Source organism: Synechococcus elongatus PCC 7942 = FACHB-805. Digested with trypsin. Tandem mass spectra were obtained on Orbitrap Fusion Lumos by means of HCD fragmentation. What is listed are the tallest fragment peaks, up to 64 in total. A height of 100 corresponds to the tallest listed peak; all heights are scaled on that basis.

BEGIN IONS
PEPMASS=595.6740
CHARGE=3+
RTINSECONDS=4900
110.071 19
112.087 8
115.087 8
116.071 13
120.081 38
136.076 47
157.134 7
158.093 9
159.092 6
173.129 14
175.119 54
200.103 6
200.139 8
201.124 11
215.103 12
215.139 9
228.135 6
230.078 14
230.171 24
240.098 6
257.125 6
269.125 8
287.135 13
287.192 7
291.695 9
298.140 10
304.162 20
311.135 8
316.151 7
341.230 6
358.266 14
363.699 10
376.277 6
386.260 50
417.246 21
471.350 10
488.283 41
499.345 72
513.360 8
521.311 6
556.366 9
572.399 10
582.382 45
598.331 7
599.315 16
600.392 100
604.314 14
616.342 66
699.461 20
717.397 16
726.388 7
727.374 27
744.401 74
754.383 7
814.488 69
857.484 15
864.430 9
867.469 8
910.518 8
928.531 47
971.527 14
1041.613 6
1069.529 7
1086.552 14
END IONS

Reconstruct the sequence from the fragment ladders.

The neutral mass of the precursor (m/z 595.6740, 3+) is 1784.000 Da.

y series | from C-terminus | start H2O + H+ (19.018):
y1 175.119: +156.101 = R
y2 304.162: +129.043 = E
y3 417.246: +113.084 = L/I
y4 488.283: +71.037 = A
y5 616.342: +128.059 = Q
y6 744.401: +128.059 = Q
y7 857.484: +113.083 = L/I
y8 971.527: +114.043 = N
y9 1086.552: +115.025 = D
Last y ion to whole peptide (MH+): 698.46 = a gap, not read here

The b series is read from the N-terminus and starts from a proton (1.007):
b1 287.192: +286.185 = G with the terminal +229.16
b2 386.260: +99.068 = V
b3 499.345: +113.085 = L/I
b4 600.392: +101.047 = T
b5 699.461: +99.069 = V
b6 814.488: +115.027 = D
b7 928.531: +114.043 = N
b8 1041.613: +113.082 = L/I

With a calculated mass of 1784.000 Da, (tmt)-GVLTVDNLQQALER is the matched peptide. The steps do not tell L from I, so the letters chosen there are not shown by the ladders.

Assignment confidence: 99%
Matched peaks: {"112.087": "imm. R-NH3", "158.093": "y1-NH3", "173.129": "internal TV-CO", "175.119": "y1", "200.103": "internal QA", "200.139": "internal NL-CO", "201.124": "internal TV", "215.103": "internal VD", "215.139": "internal LT", "228.135": "internal NL", "230.078": "internal DN", "230.171": "intact tag", "257.125": "internal QQ", "287.135": "y2-NH3", "287.192": "b1", "298.140": "internal TVD-H2O", "304.162": "y2", "316.151": "internal TVD", "358.266": "a2", "363.699": "y6-H2O++", "386.260": "b2", "417.246": "y3", "471.350": "a3", "488.283": "y4", "499.345": "b3", "572.399": "a4", "582.382": "b4-H2O", "598.331": "y5-H2O", "599.315": "y5-NH3", "600.392": "b4", "616.342": "y5", "699.461": "b5", "726.388": "y6-H2O", "727.374": "y6-NH3", "744.401": "y6", "814.488": "b6", "857.484": "y7", "910.518": "b7-H2O", "928.531": "b7", "971.527": "y8", "1041.613": "b8", "1069.529": "y9-NH3", "1086.552": "y9"}